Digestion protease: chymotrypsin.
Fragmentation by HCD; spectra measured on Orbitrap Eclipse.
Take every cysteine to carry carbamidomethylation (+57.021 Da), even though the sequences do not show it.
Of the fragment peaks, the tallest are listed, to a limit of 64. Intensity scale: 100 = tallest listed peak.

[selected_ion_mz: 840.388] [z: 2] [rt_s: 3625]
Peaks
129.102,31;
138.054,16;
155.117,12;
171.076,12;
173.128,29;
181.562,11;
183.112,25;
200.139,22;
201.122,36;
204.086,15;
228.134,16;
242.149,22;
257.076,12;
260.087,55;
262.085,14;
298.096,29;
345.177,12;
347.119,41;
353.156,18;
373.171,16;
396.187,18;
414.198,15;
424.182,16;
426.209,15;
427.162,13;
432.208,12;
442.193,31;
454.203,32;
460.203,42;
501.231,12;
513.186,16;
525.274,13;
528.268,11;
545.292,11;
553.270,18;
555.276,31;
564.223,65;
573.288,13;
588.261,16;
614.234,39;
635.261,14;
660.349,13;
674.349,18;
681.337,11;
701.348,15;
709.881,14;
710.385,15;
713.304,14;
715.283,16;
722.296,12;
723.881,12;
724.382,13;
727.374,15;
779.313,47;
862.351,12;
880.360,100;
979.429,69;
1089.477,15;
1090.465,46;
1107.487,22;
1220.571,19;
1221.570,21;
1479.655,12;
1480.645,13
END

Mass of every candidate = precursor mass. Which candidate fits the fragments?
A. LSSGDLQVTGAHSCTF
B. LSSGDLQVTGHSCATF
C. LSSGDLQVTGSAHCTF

C, namely LSSGDLQVTGSAHCTF. For the b and y ions, the match counts are 13 for A, 12 for B and 15 for C.

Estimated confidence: very high, 99%
Peak assignments: 427.162: y3, 564.223: y4, 635.261: y5, 722.296: y6, 779.313: y7, 880.360: y8, 979.429: y9, 1107.487: y10, 1220.571: y11, 1479.655: y14, 201.122: b2, 345.177: b4, 460.203: b5, 573.288: b6, 701.348: b7, 862.351: y8-H2O, 1089.477: y10-H2O, 1090.465: y10-NH3, 183.112: b2-H2O, 442.193: b5-H2O, 555.276: b6-H2O, 173.128: a2, 432.208: a5, 545.292: a6, 200.139: int(QV-CO), 228.134: int(QV), 242.149: int(LQ), 260.087: int(SGD), 262.085: int(CT), 298.096: int(HC), 347.119: int(SSGD), 353.156: int(GSAH), 373.171: int(SGDL), 414.198: int(GDLQ), 1221.570: y11 iso1, 1480.645: y14 iso1